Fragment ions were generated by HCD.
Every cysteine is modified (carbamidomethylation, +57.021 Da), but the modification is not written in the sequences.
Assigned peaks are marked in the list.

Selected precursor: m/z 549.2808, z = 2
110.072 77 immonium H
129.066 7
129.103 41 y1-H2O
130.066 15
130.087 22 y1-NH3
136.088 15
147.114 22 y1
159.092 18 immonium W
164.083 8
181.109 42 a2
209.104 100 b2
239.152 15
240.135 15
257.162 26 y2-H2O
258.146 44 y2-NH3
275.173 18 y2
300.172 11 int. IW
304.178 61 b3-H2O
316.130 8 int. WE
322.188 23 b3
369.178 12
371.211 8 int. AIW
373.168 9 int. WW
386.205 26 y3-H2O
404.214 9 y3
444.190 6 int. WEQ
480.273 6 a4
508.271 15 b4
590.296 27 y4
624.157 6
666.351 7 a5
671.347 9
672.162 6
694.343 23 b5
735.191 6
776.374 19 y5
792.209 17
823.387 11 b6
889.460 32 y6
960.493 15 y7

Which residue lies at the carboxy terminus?
Residue: lysine (K).

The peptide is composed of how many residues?
Its length is 8 residues.

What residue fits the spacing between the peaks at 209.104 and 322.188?
The peaks are 113.084 apart, matching leucine or isoleucine (L/I) with residue mass 113.084.

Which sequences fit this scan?
1) HAIWWEQK, 0.99